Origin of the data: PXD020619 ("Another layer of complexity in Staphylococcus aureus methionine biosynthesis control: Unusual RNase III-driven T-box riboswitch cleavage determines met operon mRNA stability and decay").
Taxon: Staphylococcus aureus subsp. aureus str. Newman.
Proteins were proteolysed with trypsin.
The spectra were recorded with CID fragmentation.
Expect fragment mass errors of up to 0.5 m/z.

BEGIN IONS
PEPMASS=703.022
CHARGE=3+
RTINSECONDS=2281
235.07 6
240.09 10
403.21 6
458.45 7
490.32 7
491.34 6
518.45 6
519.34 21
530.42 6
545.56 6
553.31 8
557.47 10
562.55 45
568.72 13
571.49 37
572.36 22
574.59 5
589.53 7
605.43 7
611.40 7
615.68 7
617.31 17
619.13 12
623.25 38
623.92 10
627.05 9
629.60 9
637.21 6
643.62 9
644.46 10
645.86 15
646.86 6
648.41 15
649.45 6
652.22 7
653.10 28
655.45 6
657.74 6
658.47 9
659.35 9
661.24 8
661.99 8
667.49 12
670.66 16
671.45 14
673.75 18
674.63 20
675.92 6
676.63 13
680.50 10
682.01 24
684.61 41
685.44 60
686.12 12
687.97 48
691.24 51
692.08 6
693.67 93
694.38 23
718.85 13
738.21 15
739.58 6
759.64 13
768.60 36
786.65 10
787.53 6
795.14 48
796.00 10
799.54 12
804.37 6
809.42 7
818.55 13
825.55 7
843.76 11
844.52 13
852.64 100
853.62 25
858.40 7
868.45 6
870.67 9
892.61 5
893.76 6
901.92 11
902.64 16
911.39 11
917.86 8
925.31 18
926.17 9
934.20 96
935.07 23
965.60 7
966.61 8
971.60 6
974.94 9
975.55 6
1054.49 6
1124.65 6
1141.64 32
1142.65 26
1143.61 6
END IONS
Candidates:
#1 TGNAQVSQK[Label:13C(6)15N(2)]VDTAQVNGDTR[Label:13C(6)15N(4)] 0.99
Formula: C71[13C]12H141N23[15N]6O34; Calculated monoisotopic mass: 2106.0420 Da; Share of listed intensity explained: 13%; Cleavages seen: 11 of 19; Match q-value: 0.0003; Measured neutral mass: 2106.044 Da; Order not shown by the fragments: T1-G2, A4-Q5, Q8-D11, T12-A13, G17-D18, T19-R20
Fragment ions: 553.31 b6-H2O, 568.72 b11^2+, 571.49 b6, 645.86 b13-H2O^2+, 658.47 b7, 718.85 b14^2+, 768.60 b15^2+, 799.54 y7, 818.55 y15^2+, 825.55 b16^2+, 902.64 b18-H2O^2+, 911.39 b18^2+, 917.86 y17^2+, 971.60 y9, 974.94 y18^2+